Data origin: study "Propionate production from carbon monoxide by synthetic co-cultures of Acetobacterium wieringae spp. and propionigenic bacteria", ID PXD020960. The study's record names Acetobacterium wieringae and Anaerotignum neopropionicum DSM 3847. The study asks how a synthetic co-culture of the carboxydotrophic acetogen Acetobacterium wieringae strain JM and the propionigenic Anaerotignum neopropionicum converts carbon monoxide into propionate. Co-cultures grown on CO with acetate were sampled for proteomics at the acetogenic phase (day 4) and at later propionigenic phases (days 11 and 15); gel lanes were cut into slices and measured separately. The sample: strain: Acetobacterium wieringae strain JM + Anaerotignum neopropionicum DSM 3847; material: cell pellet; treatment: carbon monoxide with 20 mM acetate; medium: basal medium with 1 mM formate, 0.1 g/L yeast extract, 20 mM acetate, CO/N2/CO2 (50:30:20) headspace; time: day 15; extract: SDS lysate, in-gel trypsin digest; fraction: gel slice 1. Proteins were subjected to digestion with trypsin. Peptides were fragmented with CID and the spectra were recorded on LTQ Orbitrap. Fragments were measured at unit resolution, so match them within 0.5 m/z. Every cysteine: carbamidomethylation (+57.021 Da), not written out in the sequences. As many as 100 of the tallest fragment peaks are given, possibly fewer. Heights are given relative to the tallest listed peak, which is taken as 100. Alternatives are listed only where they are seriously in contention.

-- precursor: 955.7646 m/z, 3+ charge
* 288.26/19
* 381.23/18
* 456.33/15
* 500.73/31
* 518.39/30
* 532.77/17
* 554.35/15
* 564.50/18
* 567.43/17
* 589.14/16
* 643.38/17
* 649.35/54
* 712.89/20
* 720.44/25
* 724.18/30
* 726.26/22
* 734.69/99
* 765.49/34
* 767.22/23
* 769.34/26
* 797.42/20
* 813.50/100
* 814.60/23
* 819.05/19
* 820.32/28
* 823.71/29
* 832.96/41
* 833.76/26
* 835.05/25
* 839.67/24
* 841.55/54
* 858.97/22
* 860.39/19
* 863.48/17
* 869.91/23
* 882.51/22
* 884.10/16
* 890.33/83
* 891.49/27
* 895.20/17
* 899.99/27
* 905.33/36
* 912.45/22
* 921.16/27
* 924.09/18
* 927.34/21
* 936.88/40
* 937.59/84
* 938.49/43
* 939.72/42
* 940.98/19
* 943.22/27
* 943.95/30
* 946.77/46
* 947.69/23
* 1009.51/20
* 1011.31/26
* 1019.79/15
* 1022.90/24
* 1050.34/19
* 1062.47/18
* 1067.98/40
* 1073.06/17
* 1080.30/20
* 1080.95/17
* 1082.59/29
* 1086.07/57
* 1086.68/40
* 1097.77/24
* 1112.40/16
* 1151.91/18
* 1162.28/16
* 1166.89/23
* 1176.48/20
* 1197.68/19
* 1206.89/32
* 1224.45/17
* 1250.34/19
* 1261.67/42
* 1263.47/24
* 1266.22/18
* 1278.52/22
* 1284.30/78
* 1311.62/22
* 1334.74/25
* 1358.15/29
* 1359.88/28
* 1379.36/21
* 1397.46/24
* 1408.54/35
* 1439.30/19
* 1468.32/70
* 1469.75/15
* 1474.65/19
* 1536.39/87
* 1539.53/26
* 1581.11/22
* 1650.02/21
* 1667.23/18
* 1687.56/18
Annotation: {"1011.31": "y8", "1468.32": "y13", "841.55": "y15++ +TI", "890.33": "y16++ +P", "712.89": "b6", "1086.07": "b9 +ELM", "835.05": "b15++", "1311.62": "b23++", "1359.88": "b24++ +P", "734.69": "y13++ or b13++", "1266.22": "y11-H2O or b11-H2O", "1284.30": "y11 or b11", "1379.36": "b12-H2O or y12-H2O", "1397.46": "b12 or y12"}
ID: YSIADYELMPTIAISDADMM(+15.99)MDQPK
Estimated confidence: 0.45
Other possibilities: YSIADYELMPTIAISDADMMM(+15.99)DQPK, probability 0.30; YSIADYELMPTIAISDADM(+15.99)MMDQPK, probability 0.15
The peaks do not settle the modification site.
Observed mass: 2864.272 Da